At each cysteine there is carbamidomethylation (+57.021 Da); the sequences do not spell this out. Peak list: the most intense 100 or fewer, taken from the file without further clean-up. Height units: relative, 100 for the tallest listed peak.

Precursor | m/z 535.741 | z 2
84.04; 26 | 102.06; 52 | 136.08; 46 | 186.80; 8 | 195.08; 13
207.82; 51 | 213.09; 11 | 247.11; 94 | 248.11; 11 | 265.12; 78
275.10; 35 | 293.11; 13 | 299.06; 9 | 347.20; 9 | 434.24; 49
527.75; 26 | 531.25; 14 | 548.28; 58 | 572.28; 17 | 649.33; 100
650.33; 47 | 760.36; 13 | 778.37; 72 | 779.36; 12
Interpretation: EYETNSTRA [99%]
Modified residues: none
Molecular formula: C43H67N13O19
Theoretical neutral mass: 1069.4676 Da
Intensity explained: 71%
Cleavages seen: 5 of 8
Protein's organism: Amycolatopsis mediterranei
Precursor neutral mass: 1069.467 Da
Residues the ladder does not order: E1-Y2, T7-A9
Fragment assignments:
  84.04 E-H2O immonium
  102.06 a1
  136.08 Y immonium
  265.12 a2
  275.10 b2-H2O
  293.11 b2
  347.20 y3
  434.24 y4
  531.25 y5-NH3
  548.28 y5
  649.33 y6
  650.33 y6 13C
  760.36 y7-H2O
  778.37 y7

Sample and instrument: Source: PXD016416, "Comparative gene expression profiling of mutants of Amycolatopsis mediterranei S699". Organism of origin: Amycolatopsis mediterranei S699. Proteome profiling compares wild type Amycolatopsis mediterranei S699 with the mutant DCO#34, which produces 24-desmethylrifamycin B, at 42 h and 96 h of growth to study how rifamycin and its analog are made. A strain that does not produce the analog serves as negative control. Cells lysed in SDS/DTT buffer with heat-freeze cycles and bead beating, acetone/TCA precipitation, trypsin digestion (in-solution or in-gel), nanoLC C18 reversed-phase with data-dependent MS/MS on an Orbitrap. Sample details: material: cells. Proteolytic enzyme: trypsin. Spectrometer: Q Exactive.